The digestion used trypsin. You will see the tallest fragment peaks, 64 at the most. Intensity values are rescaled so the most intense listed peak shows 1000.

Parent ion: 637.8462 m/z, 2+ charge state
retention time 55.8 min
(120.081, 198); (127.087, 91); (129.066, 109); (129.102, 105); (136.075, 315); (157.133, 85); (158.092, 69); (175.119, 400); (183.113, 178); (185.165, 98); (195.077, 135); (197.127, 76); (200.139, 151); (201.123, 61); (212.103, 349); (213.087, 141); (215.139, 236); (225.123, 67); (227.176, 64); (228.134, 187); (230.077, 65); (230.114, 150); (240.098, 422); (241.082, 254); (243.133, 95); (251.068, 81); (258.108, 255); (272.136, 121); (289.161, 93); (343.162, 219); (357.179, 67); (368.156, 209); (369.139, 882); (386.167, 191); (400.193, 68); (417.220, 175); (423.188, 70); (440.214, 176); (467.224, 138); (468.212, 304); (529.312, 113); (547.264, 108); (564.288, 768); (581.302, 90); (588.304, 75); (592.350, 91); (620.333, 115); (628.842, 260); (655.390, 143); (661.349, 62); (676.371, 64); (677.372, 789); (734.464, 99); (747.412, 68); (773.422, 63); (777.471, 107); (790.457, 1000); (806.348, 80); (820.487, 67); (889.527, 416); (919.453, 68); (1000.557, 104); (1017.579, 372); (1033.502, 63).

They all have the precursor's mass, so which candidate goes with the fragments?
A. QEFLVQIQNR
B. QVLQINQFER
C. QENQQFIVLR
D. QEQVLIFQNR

It's D: QEQVLIFQNR.

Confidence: 0.99
Annotation:
  120.08 imm(F)
  158.09 y1-NH3
  175.12 y1
  200.14 QV-CO internal
  227.18 LI internal
  228.13 QV internal
  230.11 a2
  240.10 b2-H2O
  241.08 b2-NH3
  258.11 b2
  272.14 y2-NH3
  289.16 y2
  357.18 EQV internal
  368.16 b3-H2O
  369.14 b3-NH3
  386.17 b3
  400.19 y3-NH3
  417.22 y3
  467.22 b4-H2O
  468.21 b4-NH3
  547.26 y4-NH3
  564.29 y4
  628.84 precursor-H2O++
  677.37 y5
  773.42 y6-NH3
  790.46 y6
  889.53 y7
  1000.56 y8-NH3
  1017.58 y8